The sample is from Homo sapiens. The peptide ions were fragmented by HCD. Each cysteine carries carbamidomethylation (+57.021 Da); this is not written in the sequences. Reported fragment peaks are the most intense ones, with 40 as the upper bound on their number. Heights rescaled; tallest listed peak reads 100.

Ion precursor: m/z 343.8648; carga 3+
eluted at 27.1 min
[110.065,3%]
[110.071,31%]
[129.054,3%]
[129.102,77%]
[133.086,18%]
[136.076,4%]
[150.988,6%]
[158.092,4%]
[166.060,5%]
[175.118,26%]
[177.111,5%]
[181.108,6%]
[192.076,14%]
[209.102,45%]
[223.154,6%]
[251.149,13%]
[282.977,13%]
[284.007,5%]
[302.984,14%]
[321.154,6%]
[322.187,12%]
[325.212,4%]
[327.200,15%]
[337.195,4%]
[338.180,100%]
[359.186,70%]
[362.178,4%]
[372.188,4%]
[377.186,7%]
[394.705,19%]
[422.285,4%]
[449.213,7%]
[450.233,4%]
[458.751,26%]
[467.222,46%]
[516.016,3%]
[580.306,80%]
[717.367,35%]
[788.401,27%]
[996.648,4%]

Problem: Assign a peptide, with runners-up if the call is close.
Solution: IKAHLEYR
How sure: confident
Alternative assignments: none

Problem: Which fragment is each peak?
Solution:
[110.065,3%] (unknown)
[110.071,31%] (immonium H)
[129.054,3%] (unknown)
[129.102,77%] (unknown)
[133.086,18%] (unknown)
[136.076,4%] (immonium Y)
[150.988,6%] (unknown)
[158.092,4%] (y1-NH3)
[166.060,5%] (unknown)
[175.118,26%] (y1)
[177.111,5%] (unknown)
[181.108,6%] (int(AH-CO))
[192.076,14%] (unknown)
[209.102,45%] (int(AH))
[223.154,6%] (int(HL-CO))
[251.149,13%] (int(HL))
[282.977,13%] (unknown)
[284.007,5%] (unknown)
[302.984,14%] (unknown)
[321.154,6%] (y2-NH3)
[322.187,12%] (int(AHL))
[325.212,4%] (unknown)
[327.200,15%] (unknown)
[337.195,4%] (int(KAH))
[338.180,100%] (y2)
[359.186,70%] (y5 2+)
[362.178,4%] (unknown)
[372.188,4%] (unknown)
[377.186,7%] (unknown)
[394.705,19%] (y6 2+)
[422.285,4%] (unknown)
[449.213,7%] (y3-H2O)
[450.233,4%] (y7-NH3 2+)
[458.751,26%] (y7 2+)
[467.222,46%] (y3)
[516.016,3%] (unknown)
[580.306,80%] (y4)
[717.367,35%] (y5)
[788.401,27%] (y6)
[996.648,4%] (unknown)

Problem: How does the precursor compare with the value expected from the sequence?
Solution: Error in ppm: -4.0 (calculated m/z 343.8662).

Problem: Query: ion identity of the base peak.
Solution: The ion observed at m/z 338.180 is y2. It represents the last 2 residues (YR), charge 1+.

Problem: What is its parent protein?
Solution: Tripartite motif-containing protein 16-like protein (TRIM16L, Q309B1), residues 35 to 42 (shared; other genes: 1).

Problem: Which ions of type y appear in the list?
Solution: y1, y2, y3, y4, y5, y6 and y7.